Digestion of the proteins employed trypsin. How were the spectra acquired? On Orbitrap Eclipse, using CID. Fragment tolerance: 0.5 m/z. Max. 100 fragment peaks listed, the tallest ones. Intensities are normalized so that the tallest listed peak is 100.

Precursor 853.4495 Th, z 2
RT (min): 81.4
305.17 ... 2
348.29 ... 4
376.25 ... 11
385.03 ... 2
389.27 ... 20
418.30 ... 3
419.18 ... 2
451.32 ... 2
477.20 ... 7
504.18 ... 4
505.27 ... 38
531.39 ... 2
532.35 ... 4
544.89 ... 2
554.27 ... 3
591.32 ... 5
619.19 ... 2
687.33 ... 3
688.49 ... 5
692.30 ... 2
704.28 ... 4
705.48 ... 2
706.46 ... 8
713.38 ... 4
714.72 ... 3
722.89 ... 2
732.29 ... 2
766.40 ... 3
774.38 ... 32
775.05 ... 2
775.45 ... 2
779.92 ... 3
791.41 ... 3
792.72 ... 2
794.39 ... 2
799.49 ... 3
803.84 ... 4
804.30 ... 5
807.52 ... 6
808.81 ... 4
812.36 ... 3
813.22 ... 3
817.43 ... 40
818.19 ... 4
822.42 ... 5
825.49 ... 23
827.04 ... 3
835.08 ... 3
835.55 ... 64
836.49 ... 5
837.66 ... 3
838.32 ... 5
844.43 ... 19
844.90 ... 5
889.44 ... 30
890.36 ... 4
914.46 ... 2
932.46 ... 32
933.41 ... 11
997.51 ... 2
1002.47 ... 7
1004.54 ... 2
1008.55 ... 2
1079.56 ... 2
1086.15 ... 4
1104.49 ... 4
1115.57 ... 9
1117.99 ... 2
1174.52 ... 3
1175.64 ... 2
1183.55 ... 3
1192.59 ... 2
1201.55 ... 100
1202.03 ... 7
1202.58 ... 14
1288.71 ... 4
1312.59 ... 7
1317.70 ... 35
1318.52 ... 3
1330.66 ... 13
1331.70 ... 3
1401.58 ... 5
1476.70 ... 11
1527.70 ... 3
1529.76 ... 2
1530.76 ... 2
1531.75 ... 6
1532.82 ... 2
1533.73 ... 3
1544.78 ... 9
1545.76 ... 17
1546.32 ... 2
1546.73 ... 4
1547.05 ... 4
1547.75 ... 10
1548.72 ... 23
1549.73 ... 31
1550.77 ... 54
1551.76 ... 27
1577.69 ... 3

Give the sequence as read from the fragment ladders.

The precursor at m/z 853.4495, charge 2+, has a neutral mass of 1704.884 Da.

The y series is read from the C-terminus and starts from water plus a proton (19.018):
y ion 389.27: +370.25 = an open gap
y ion 504.18: +114.91 = D
y ion 591.32: +87.14 = S
y ion 704.28: +112.96 = L/I
y ion 817.43: +113.15 = L/I
y ion 932.46: +115.03 = D
y ion 1104.49: +172.03 = a gap, perhaps A + T, or D + G
y ion 1201.55: +97.06 = P
y ion 1330.66: +129.11 = E
Interval from the last y ion to the full peptide (MH+): 375.23 = A with the terminal +304.21

b-ion series, N-terminus onward, starting at 1.007 (a proton):
b1 376.25: +375.24 = A with the terminal +304.21
b2 505.27: +129.02 = E
b ion 774.38: +269.11 = a gap, perhaps L/I + R
b ion 889.44: +115.06 = D
b ion 1002.47: +113.03 = L/I
b ion 1115.57: +113.10 = L/I
b ion 1317.70: +202.13 = a gap, perhaps A + M, or D + S, or T + T
b ion 1531.75: +214.05 = a gap, perhaps D + V, or L/I + T
The whole peptide (MH+ - H2O) lies 156.13 above the last b ion, matching R

The steps fix (+304.21)-AEP{172.03}DLLSD{214.05}R, where a mass stands for residues that they leave open. L = Leu or Ile.

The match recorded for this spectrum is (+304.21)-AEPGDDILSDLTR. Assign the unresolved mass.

The gap of 172.03 is GD, calculated 172.048.
The gap of 214.05 is LT, calculated 214.132.
The whole peptide comes to 1704.885 Da, against 1704.884 measured.

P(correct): 0.99
Identified fragments: 389.27: y3, 504.18: y4, 591.32: y5, 704.28: y6, 817.43: y7, 932.46: y8, 1104.49: y10, 1201.55: y11, 1330.66: y12, 376.25: b1, 505.27: b2, 774.38: b5, 889.44: b6, 1002.47: b7, 1115.57: b8, 1317.70: b10, 1531.75: b12, 687.33: y6-NH3, 799.49: y7-H2O, 914.46: y8-H2O, 1183.55: y11-H2O, 1312.59: y12-H2O, 348.29: a1, 477.20: a2, 844.43: precursor-H2O²⁺, 890.36: b6 13C, 933.41: y8 13C, 1318.52: b10 13C, 1331.70: y12 13C, 1532.82: b12 13C